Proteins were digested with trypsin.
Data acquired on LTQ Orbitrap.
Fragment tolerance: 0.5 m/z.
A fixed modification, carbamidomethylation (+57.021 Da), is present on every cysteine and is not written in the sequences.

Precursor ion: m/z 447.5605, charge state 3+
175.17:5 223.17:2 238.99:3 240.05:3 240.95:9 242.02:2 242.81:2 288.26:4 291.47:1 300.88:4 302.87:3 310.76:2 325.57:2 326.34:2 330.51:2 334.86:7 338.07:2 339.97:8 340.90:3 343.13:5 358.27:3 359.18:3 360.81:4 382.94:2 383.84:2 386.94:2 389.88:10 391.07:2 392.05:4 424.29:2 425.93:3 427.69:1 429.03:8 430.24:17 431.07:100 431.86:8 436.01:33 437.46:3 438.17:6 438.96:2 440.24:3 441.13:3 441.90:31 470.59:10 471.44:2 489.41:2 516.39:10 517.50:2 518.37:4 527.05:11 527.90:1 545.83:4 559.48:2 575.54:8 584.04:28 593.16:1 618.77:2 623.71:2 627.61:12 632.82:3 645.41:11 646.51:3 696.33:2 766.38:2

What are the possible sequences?
SSNNRHEDLLR
ID confidence: 99%

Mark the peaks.
288.26 y2, 389.88 y9+++ or b10+++, 441.90 precursor-H2O+++, 470.59 b8++, 516.39 y4, 517.50 y4 isotope, 527.05 y8++, 584.04 y9++ or b10++, 627.61 y10++, 645.41 y5, 646.51 y5 isotope, 696.33 b6

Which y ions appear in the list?
y2, y4, y5, y8 and y10.

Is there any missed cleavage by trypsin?
1, after R5.

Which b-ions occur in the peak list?
b6 and b8.